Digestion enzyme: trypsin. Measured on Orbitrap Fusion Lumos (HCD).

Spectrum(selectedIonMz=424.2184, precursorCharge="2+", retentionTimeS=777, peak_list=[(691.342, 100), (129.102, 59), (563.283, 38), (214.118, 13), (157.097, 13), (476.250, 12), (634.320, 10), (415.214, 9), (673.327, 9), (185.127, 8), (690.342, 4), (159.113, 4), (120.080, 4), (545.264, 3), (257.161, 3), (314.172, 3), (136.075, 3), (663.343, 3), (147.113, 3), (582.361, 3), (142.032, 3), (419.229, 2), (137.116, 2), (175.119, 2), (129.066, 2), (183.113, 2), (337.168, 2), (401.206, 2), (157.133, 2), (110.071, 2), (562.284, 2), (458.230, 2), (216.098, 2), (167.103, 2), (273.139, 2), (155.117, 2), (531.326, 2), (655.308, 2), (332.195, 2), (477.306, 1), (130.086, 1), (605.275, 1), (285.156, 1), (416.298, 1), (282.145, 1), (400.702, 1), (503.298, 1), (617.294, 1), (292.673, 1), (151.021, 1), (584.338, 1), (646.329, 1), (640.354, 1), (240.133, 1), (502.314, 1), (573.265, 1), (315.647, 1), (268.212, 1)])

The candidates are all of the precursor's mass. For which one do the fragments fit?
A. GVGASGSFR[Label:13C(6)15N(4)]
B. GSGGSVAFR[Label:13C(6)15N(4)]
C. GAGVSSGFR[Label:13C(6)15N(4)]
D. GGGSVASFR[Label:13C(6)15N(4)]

A (GVGASGSFR[Label:13C(6)15N(4)]). Number of matched b and y ions: 11 for A, 2 for B, 7 for C and 3 for D.

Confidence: firm
Annotated peaks: Imm-F at 120.080, internal GA at 129.066, a2 at 129.102, b2 at 157.097, y1 at 185.127, b3 at 214.118, internal GAS at 216.098, a4 at 257.161, y5-H2O++ at 273.139, y5++ at 282.145, b4 at 285.156, y2 at 332.195, y7-H2O++ at 337.168, precursor-H2O++ at 415.214, y3 at 419.229, y4 at 476.250, y5 at 563.283, y6-NH3 at 617.294, y6 at 634.320, y7-H2O at 673.327, y7 at 691.342